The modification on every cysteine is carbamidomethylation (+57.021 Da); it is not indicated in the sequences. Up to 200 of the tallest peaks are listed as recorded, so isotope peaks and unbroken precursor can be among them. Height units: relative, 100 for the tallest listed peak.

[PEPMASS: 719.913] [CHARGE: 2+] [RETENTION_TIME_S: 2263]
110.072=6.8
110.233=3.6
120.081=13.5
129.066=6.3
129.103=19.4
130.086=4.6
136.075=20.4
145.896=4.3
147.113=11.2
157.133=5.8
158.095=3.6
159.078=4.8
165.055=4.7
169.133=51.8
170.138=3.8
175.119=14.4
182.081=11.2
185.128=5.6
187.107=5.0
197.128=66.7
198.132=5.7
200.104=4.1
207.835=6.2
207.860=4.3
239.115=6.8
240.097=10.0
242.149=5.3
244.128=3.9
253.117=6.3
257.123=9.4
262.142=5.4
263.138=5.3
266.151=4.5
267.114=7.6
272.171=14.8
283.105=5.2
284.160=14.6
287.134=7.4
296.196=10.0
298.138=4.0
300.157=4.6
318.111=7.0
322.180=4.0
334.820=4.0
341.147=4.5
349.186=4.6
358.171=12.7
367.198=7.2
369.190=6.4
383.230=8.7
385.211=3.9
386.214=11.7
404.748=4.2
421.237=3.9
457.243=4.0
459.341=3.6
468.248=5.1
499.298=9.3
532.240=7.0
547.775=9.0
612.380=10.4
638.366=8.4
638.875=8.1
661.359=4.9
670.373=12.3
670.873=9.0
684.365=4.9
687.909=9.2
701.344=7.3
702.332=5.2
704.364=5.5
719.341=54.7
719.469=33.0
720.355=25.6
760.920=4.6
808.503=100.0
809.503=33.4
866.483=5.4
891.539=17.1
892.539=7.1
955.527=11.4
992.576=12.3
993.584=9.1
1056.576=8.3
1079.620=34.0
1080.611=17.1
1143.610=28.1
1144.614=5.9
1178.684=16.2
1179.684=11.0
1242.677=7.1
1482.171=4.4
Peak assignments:
y1 175.119
y2 272.171
y3 386.214
y4 499.298
y5 612.380
y7 808.503
y8 955.527
y9 1056.576
y10 1143.610
y11 1242.677
y12^2 670.373
b2 197.128
b3 296.196
b4 383.230
y1-NH3 158.095
y3-NH3 369.190
y8-CH4SO 891.539
y10-CH4SO 1079.620
y11-CH4SO 1178.684
y12-H2O^2 661.359
a2 169.133
precursor-CH4SO^2 687.909
int(VS) 187.107
int(PVS-H2O) 266.151
int(PVS) 284.160
int(M(ox)PVL) 457.243
int(PVSTM(ox)) 532.240
a2 isotope 170.138
b2 isotope 198.132
y12^2 isotope 670.873
y7 isotope 809.503
y8-CH4SO isotope 892.539
y10 isotope 1144.614
y11-CH4SO isotope 1179.684
Proposed peptides:
1. VPVSTM(ox)PVLLNPR (90%)
Modifications: oxidation on M6
Formula: C64H111N17O18S
Explained intensity: 53%
Cleavages seen: 11 of 12
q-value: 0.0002

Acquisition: Protein cleavage by trypsin. The mass spectrometer used was Q Exactive, with HCD as the fragmentation method.